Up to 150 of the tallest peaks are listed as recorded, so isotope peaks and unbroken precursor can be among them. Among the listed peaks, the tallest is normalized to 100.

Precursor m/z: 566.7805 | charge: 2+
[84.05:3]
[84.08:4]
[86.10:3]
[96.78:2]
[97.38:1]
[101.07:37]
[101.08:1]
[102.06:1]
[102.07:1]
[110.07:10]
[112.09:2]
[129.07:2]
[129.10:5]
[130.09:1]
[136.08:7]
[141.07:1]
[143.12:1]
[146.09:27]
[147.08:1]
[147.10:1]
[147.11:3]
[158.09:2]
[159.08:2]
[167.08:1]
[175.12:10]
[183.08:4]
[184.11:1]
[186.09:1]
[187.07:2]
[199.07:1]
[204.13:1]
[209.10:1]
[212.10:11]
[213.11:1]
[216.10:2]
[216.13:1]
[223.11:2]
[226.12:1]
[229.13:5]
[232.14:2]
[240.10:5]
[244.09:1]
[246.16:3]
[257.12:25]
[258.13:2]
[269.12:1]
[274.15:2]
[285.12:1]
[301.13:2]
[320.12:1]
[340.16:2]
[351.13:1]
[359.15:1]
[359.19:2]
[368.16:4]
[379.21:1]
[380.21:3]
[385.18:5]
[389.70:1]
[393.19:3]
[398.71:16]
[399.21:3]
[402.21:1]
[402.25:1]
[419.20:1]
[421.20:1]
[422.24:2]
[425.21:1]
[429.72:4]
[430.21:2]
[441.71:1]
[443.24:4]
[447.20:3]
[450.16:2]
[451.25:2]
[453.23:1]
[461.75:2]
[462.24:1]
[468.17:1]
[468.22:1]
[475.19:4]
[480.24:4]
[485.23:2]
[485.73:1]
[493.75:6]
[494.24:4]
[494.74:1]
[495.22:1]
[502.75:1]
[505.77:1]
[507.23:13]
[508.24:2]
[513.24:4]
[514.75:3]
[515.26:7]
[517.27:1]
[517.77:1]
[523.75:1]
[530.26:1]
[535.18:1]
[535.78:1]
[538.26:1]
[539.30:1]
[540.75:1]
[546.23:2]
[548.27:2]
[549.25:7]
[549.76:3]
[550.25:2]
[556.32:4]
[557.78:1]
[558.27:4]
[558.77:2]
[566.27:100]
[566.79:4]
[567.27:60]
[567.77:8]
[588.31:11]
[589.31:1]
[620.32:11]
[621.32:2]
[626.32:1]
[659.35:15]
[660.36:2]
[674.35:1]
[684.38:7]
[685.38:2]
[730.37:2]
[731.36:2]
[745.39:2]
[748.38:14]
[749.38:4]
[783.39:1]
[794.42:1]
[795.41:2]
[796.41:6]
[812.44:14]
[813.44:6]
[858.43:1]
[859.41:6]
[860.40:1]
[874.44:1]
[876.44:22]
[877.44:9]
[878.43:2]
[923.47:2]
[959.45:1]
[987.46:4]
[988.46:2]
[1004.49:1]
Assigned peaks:
  175.12 y_1
  246.16 y_2
  393.19 y_3
  507.23 y_4
  620.32 y_5
  748.38 y_6
  876.44 y_7
  1004.49 y_8
  502.75 y_8^2+
  129.07 b_1
  257.12 b_2
  385.18 b_3
  513.24 b_4
  626.32 b_5
  158.09 y_1-NH3
  443.24 y_4-CH4SO
  556.32 y_5-CH4SO
  684.38 y_6-CH4SO
  812.44 y_7-CH4SO
  859.41 y_7-NH3
  430.21 y_7-NH3^2+
  987.46 y_8-NH3
  240.10 b_2-NH3
  368.16 b_3-NH3
  101.07 a_1
  229.13 a_2
  558.27 p-NH3^2+
  84.05 immonium Q-NH3
  86.10 immonium L/I
  112.09 immonium R-NH3
  102.07 a_1 iso1
  258.13 b_2 iso1
  508.24 y_4 iso1
  558.77 p-NH3^2+ iso1
  621.32 y_5 iso1
  685.38 y_6-CH4SO iso1
  749.38 y_6 iso1
  813.44 y_7-CH4SO iso1
  877.44 y_7 iso1
  878.43 y_7 iso2
  988.46 y_8-NH3 iso1
Possible peptides:
1) (cam)-AQQQLNM(ox)AR (confidence 85%)
Modified residues: carbamidomethylation on the N-terminus and oxidation on M7
Elemental formula: C44H77N17O16S
Error: +0.8 ppm
Explained intensity: 36%
Measured neutral mass: 1131.546 Da
Stretches of unproven order: none

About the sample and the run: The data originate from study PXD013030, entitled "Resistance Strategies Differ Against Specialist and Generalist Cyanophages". Sample conditions: organism: Synechococcus; treatment: cyanophage infection. The protease here was trypsin. The peptide ions were fragmented by HCD; the mass spectrometer was Q Exactive.